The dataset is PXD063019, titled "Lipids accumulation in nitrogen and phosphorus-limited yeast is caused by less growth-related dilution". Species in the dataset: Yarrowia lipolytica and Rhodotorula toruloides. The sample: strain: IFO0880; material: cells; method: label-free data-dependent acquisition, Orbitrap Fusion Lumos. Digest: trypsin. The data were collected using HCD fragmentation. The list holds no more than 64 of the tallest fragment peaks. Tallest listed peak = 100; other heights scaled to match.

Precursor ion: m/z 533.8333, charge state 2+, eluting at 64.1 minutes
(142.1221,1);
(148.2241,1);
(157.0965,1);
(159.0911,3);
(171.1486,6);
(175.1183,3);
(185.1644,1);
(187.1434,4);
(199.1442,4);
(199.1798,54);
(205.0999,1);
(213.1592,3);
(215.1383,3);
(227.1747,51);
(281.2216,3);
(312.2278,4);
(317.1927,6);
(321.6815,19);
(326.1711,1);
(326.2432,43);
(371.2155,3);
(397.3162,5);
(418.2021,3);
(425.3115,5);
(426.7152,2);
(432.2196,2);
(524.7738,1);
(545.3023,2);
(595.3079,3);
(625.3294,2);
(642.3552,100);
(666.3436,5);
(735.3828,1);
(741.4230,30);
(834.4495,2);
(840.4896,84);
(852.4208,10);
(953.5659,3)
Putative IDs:
1. IIVVPLDAAR: 0.99
PTMs: none; Theoretical neutral mass: 1065.6546 Da; Error: -2.4 ppm; Bond coverage: 7 of 9
Assigned peaks:
| m/z | ion |
|---|---|
| 175.1183 | y1 |
| 317.1927 | y3 |
| 432.2196 | y4 |
| 545.3023 | y5 |
| 642.3552 | y6 |
| 321.6815 | y6++ |
| 741.4230 | y7 |
| 371.2155 | y7++ |
| 840.4896 | y8 |
| 227.1747 | b2 |
| 326.2432 | b3 |
| 425.3115 | b4 |
| 625.3294 | y6-NH3 |
| 199.1798 | a2 |
| 397.3162 | a4 |
| 171.1486 | internal-VV-CO |
| 185.1644 | internal-IV-CO |
| 199.1442 | internal-VV |
| 213.1592 | internal-IV |
| 312.2278 | internal-IVV |
| 326.1711 | internal-PLD |